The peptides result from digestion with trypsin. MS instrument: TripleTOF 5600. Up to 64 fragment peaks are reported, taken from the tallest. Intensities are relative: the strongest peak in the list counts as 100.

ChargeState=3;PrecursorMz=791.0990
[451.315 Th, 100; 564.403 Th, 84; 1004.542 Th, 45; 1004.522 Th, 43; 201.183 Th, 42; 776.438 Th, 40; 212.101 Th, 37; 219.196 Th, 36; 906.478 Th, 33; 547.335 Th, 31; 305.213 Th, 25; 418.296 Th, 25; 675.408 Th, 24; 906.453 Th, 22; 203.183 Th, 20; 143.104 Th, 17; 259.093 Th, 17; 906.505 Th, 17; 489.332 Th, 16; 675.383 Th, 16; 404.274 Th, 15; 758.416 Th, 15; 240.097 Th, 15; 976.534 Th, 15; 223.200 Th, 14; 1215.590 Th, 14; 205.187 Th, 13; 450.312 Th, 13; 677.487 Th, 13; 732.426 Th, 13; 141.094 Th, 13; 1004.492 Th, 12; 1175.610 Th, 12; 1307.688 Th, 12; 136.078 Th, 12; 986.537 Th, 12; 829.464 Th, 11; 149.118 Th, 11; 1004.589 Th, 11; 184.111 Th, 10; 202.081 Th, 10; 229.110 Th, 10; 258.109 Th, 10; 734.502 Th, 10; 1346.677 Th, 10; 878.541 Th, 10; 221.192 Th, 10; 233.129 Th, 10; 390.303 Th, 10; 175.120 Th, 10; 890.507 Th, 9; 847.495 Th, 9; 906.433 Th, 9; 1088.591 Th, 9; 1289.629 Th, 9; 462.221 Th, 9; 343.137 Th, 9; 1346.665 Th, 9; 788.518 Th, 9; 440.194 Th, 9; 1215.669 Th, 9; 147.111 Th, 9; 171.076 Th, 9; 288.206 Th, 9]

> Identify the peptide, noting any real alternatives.
  [iTRAQ8plex]-LEQTPMPNMFGSGLLK[iTRAQ8plex], 0.99

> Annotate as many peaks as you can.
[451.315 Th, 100 y1; 564.403 Th, 84 y2; 1004.542 Th, 45 b6; 1004.522 Th, 43 unknown; 201.183 Th, 42 unknown; 776.438 Th, 40 b4; 212.101 Th, 37 unknown; 219.196 Th, 36 unknown; 906.478 Th, 33 unknown; 547.335 Th, 31 b2; 305.213 Th, 25 whole tag; 418.296 Th, 25 b1; 675.408 Th, 24 b3; 906.453 Th, 22 unknown; 203.183 Th, 20 unknown; 143.104 Th, 17 unknown; 259.093 Th, 17 unknown; 906.505 Th, 17 unknown; 489.332 Th, 16 unknown; 675.383 Th, 16 y10-H2O++; 404.274 Th, 15 unknown; 758.416 Th, 15 unknown; 240.097 Th, 15 unknown; 976.534 Th, 15 unknown; 223.200 Th, 14 unknown; 1215.590 Th, 14 unknown; 205.187 Th, 13 unknown; 450.312 Th, 13 unknown; 677.487 Th, 13 y3; 732.426 Th, 13 unknown; 141.094 Th, 13 unknown; 1004.492 Th, 12 unknown; 1175.610 Th, 12 unknown; 1307.688 Th, 12 unknown; 136.078 Th, 12 unknown; 986.537 Th, 12 b6-H2O; 829.464 Th, 11 unknown; 149.118 Th, 11 unknown; 1004.589 Th, 11 unknown; 184.111 Th, 10 unknown; 202.081 Th, 10 internal-GSG; 229.110 Th, 10 unknown; 258.109 Th, 10 unknown; 734.502 Th, 10 y4; 1346.677 Th, 10 b9; 878.541 Th, 10 unknown; 221.192 Th, 10 unknown; 233.129 Th, 10 unknown; 390.303 Th, 10 a1; 175.120 Th, 10 unknown; 890.507 Th, 9 unknown; 847.495 Th, 9 unknown; 906.433 Th, 9 unknown; 1088.591 Th, 9 unknown; 1289.629 Th, 9 unknown; 462.221 Th, 9 unknown; 343.137 Th, 9 unknown; 1346.665 Th, 9 unknown; 788.518 Th, 9 unknown; 440.194 Th, 9 internal-PMPN; 1215.669 Th, 9 unknown; 147.111 Th, 9 unknown; 171.076 Th, 9 unknown; 288.206 Th, 9 unknown]

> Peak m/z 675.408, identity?
The peak at m/z 675.408 is b3: the first 3 residues (LEQ), charge 1+.

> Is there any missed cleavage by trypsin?
No missed cleavages.

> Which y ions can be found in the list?
y1, y2, y3 and y4.